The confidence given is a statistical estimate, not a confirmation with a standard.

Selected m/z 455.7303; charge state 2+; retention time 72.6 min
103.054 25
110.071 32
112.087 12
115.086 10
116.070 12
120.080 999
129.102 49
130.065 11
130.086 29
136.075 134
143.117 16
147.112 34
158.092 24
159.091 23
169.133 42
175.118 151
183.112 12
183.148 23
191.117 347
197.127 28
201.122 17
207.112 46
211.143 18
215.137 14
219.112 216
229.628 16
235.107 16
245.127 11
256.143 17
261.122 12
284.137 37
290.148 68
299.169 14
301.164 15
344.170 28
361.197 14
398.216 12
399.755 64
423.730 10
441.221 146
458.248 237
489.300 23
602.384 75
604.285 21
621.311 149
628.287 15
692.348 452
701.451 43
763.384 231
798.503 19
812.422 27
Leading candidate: FAAYPWR (0.99)
Modifications: none; Formula: C46H59N11O9; Calculated mass: 909.4497 Da; Precursor error: -4.0 ppm; Intensity explained: 82%; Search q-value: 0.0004; Observed mass: 909.446 Da; Residues the ladder does not order: none
Peak labels:
175.118	y1
361.197	y2
458.248	y3
621.311	y4
692.348	y5
763.384	y6
219.112	b2
290.148	b3
158.092	y1-NH3
344.170	y2-NH3
441.221	y3-NH3
604.285	y4-NH3
191.117	a2
207.112	int(AY-CO)
235.107	int(AY)
256.143	int(PW-CO)
261.122	int(YP)
284.137	int(PW)
112.087	immonium R-NH3
120.080	immonium F
136.075	immonium Y
159.091	immonium W

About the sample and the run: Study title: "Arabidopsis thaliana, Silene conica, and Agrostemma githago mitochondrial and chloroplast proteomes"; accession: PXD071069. Recorded for this sample: organism: Arabidopsis thaliana; strain: Col-0; material: purified chloroplasts from rosette leaves; time: about 9 weeks after sowing; medium: potting mix, short day (10 h light); extract: PreOmics iST lysis, S-trap tryptic digest. Protease used: trypsin. Fragmentation: HCD; instrument: Q Exactive HF.